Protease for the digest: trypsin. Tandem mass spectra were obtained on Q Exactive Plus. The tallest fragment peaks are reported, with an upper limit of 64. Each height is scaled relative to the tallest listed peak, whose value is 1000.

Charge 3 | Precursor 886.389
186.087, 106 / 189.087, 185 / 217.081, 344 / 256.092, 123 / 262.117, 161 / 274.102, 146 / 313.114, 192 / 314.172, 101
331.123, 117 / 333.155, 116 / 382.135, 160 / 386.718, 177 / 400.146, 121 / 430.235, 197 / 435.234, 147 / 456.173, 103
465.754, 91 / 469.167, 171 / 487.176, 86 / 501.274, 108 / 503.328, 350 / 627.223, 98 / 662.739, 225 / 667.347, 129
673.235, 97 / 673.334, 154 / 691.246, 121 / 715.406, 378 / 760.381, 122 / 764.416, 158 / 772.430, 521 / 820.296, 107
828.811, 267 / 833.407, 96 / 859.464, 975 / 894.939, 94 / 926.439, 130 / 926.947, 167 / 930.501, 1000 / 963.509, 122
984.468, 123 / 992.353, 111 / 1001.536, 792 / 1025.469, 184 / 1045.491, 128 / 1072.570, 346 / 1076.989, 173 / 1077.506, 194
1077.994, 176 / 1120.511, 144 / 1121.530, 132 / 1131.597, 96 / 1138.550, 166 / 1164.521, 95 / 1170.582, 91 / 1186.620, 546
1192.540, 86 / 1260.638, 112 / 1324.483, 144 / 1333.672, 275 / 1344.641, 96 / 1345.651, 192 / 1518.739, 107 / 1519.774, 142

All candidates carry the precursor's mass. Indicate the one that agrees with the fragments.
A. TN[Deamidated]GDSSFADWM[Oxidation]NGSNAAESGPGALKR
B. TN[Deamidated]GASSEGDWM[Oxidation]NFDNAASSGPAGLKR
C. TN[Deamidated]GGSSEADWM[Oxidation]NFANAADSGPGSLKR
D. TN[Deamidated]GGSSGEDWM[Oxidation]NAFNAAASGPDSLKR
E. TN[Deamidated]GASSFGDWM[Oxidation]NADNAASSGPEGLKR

D (TN[Deamidated]GGSSGEDWM[Oxidation]NAFNAAASGPDSLKR).

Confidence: 0.95
Peak annotations:
503.328	y4
715.406	y6
772.430	y7
386.718	y7(2+)
859.464	y8
430.235	y8(2+)
930.501	y9
465.754	y9(2+)
1001.536	y10
501.274	y10(2+)
1072.570	y11
1186.620	y12
1333.672	y13
667.347	y13(2+)
1518.739	y15
833.407	y16(2+)
926.439	y17(2+)
1076.989	y20(2+)
1120.511	y21(2+)
1192.540	y23(2+)
217.081	b2
274.102	b3
331.123	b4
691.246	b8
992.353	b10
1324.483	b13
256.092	b3-18
313.114	b4-18
400.146	b5-18
487.176	b6-18
673.235	b8-18
189.087	a2
186.087	NA internal
262.117	FN internal
333.155	NAF internal
926.947	y17(2+) iso1